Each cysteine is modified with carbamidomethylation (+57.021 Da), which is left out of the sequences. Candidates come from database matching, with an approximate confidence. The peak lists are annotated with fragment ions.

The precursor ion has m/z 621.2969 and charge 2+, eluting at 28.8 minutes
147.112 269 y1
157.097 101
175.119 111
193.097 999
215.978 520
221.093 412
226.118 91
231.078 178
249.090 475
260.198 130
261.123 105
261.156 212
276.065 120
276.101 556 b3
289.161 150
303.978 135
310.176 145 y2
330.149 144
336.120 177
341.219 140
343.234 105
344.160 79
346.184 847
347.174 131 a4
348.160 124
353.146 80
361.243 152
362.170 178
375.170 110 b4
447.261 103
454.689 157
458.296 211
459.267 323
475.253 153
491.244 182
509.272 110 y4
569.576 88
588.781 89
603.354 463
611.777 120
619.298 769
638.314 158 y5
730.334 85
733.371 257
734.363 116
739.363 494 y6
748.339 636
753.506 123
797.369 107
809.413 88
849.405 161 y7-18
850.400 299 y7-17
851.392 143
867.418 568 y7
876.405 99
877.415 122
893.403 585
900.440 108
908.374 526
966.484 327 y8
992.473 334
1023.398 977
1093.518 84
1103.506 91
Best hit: SGMVQTEAQYK [99%]
Mods: none; Precursor mass error: +2.8 ppm; Matched intensity: 21%; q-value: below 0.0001; Residues whose order the peaks leave open: S1-M3, A8-Q9
Looks chimeric with: GYDCECLGGGR [z=2] - y1 (175.119), b2 (221.093), y3 (289.161), b3 (336.120), y4 (346.184), y5 (459.267), y6 (619.298), y7 (748.339), y8 (908.374), y9 (1023.398)

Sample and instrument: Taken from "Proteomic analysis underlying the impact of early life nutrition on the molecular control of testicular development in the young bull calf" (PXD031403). Sample from Bos taurus. Experimental condition: material: testes parenchyma. The digestion used trypsin. The spectra come from Q Exactive, and fragmentation was by HCD.